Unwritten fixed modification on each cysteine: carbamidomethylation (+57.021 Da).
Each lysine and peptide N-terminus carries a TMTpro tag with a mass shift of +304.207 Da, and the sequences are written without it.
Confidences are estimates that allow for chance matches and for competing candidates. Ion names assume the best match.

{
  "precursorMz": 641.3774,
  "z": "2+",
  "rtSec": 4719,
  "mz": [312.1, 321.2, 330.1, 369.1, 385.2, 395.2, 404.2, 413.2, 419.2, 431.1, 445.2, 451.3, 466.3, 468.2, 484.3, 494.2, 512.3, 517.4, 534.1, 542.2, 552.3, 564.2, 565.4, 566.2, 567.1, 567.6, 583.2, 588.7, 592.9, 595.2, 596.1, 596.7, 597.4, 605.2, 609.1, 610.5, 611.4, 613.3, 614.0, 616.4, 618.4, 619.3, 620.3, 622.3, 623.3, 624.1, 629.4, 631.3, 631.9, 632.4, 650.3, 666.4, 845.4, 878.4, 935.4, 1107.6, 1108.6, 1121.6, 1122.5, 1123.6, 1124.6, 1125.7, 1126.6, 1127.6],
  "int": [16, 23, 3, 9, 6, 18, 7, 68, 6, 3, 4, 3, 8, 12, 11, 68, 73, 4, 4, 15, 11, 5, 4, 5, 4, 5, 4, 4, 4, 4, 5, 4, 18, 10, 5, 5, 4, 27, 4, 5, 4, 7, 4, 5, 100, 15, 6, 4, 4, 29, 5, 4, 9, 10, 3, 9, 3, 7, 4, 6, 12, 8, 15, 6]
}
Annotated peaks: 666.4 is y6 | 878.4 is y8 | 404.2 is b1 | 517.4 is b2 | 616.4 is b3 | 1107.6 is b8 | 330.1 is y3-NH3 | 632.4 is parent-H2O^2 | 1108.6 is b8 iso1
Top candidate: VLVFATGDR [90%]
Mods: only the fixed ones
Molecular formula: C52[13C]7H97N13[15N]2O16
Monoisotopic mass: 1280.7413 Da
Error: -0.8 ppm
Matched intensity: 10%
Bonds covered: 4 of 8
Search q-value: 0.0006

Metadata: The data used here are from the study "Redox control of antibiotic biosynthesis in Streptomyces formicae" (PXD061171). The biological source of the sample is Streptomyces formicae. Conditions of this sample: material: whole-cell biomass; medium: SFM agar; time: 5 days growth. The protease here was trypsin. Instrument and fragmentation method: Orbitrap Eclipse, CID. Fragment tolerance: 0.5 m/z.